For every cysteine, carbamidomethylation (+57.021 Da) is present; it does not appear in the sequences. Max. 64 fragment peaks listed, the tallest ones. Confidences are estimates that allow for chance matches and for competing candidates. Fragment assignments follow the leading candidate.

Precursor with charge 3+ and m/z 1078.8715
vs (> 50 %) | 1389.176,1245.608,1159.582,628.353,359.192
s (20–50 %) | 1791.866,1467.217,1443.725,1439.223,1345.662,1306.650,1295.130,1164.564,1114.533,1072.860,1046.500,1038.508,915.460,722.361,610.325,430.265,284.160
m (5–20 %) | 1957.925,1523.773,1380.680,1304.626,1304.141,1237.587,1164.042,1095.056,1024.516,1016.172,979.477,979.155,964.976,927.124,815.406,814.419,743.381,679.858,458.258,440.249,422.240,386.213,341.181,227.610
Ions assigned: y3 +PNR = 386.213, y5 +KN = 628.353, y6 +D = 743.381, y7 +A = 814.419, y8 +T = 915.460, y9 +M = 1046.500, y10 +L = 1159.582, y11 +F = 1306.650, y12 +H = 1443.725, y12 2+ = 722.361, y14 2+ +AD = 815.406, y18 = 1957.925, y18 2+ = 979.477, y21 2+ +GGR = 1114.533, y23 2+ +YV = 1245.608, y24 2+ +V = 1295.130, y25 2+ +T = 1345.662, y26 2+ +S = 1389.176, y28 2+ +GV = 1467.217, y29 2+ +L = 1523.773, y29 3+ = 1016.172, b4 = 359.192, b5 +V = 458.258, b19 = 1791.866, b20 2+ +H = 964.976, b21 2+ +F = 1038.508, b22 2+ +L = 1095.056, b26 2+ = 1304.141, y26-NH3 2+ = 1380.680, b3-H2O = 284.160, b4-H2O = 341.181, b5-H2O = 440.249, b25-H2O 2+ = 1237.587, a5 = 430.265, prec-H2O 3+ = 1072.860
Proposed peptide: STLGVSTVYVGGRPSGSADHFLMTADKNPNR (99%)
Modified residues: none
Formula: C138H220N42O46S
Calculated monoisotopic mass: 3233.5888 Da
Mass error: +1.2 ppm
Bonds covered: 19 of 30
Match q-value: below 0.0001
Protein: NADH dehydrogenase I, G subunit (MXAN_2728, Q1D8S8)
Residues: 325-355
Species: Myxococcus xanthus
Neutral mass: 3233.593 Da
Order not shown by the fragments: S1-T2, Y9-V10, G11-R13, P14-S17, A18-D19, K27-N28, P29-R31

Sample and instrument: Species sampled: Myxococcus xanthus DK 1622. Protease for the digest: trypsin. Instrument for these spectra: Q Exactive.